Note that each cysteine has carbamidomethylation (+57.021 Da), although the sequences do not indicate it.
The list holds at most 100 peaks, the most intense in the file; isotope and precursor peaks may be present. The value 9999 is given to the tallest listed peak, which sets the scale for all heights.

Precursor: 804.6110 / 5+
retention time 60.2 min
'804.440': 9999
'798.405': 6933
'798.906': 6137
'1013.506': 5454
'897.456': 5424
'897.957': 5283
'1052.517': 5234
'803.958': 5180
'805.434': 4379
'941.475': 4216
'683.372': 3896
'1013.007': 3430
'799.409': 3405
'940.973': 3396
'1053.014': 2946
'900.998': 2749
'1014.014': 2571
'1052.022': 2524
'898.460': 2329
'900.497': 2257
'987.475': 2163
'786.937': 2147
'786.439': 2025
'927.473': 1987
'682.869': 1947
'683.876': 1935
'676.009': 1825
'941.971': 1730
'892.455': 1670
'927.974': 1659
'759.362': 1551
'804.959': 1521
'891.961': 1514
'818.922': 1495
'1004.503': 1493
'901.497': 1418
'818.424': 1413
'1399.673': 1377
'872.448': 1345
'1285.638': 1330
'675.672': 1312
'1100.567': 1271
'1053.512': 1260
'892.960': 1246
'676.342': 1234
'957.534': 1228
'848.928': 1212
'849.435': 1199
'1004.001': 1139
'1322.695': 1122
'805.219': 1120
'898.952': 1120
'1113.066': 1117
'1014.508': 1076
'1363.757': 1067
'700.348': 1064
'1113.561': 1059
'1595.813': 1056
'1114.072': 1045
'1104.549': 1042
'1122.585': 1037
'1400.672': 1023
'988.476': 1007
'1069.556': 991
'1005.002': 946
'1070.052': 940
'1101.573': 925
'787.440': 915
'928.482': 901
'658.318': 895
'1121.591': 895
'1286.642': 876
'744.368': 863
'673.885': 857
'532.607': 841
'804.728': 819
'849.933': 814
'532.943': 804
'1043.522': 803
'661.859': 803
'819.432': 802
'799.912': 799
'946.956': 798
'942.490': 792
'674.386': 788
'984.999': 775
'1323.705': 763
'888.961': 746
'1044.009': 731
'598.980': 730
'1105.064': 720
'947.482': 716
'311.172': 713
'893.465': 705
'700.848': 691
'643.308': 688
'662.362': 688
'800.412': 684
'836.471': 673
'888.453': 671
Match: SPSIEEKPQRAVPSEFANGLSPTPVNGGALDLTSSHAEK as its M+1 isotope (probable, 90%)
Modifications: none | Calculated mass: 4017.0080 Da | Intensity explained: 60% | Cleavages seen: 16 of 38 | Protein: Sal-like protein 1 (SALL1, Q9NSC2) | Residues: 941-979 | Organism: Homo sapiens | Neutral mass: 4018.019 Da (M+1 peak) | Order not shown by the fragments: S1-V12, P13-E15, N18-G19, P24-V25, G27-A29, S34-K39
Annotation: y6 (658.32) | y7 (759.36) | y8 (872.45) | y9 (987.48) | y10 (1100.57) | y13 (1285.64) | y14 (1399.67) | y14 2+ (700.35) | y16 (1595.81) | y16 2+ (798.41) | y16 3+ (532.61) | y17 2+ (848.93) | y18 2+ (897.46) | y19 2+ (940.97) | b12 (1322.70) | b12 2+ (661.86) | b15 2+ (818.42) | b16 2+ (891.96) | b17 2+ (927.47) | b19 2+ (1013.01) | b19 3+ (675.67) | b20 2+ (1069.56) | b21 2+ (1113.07) | y18-H2O 2+ (888.45) | b19-H2O 2+ (1004.00) | b21-NH3 2+ (1104.55) | PVN internal (311.17) | y16 3+ isotope (532.94) | b12 2+ isotope (662.36) | b19 3+ isotope (676.01) | b19 3+ 2nd isotope (676.34) | y14 2+ isotope (700.85) | y16 2+ isotope (798.91) | y16 2+ 2nd isotope (799.41) | y16 2+ 3rd isotope (799.91) | b15 2+ isotope (818.92) | y17 2+ isotope (849.44) | y17 2+ 2nd isotope (849.93) | y18-H2O 2+ isotope (888.96) | b16 2+ isotope (892.46) | b16 2+ 2nd isotope (892.96) | b16 2+ 3rd isotope (893.47) | y18 2+ isotope (897.96) | y18 2+ 2nd isotope (898.46) | b17 2+ isotope (927.97) | b17 2+ 2nd isotope (928.48) | y19 2+ isotope (941.48) | y19 2+ 2nd isotope (941.97) | y9 isotope (988.48) | b19-H2O 2+ isotope (1004.50) | b19-H2O 2+ 2nd isotope (1005.00) | b19 2+ isotope (1013.51) | b19 2+ 2nd isotope (1014.01) | b19 2+ 3rd isotope (1014.51) | b20 2+ isotope (1070.05) | y10 isotope (1101.57) | b21 2+ isotope (1113.56) | b21 2+ 2nd isotope (1114.07) | y13 isotope (1286.64) | b12 isotope (1323.71) | y14 isotope (1400.67)

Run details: Species: Homo sapiens. Conditions of this sample: strain: U2OS; treatment: untreated; time: 0 h; extract: His10-SUMO-2 conjugate purification (denaturing). Enzyme: trypsin. Fragmentation was done with HCD.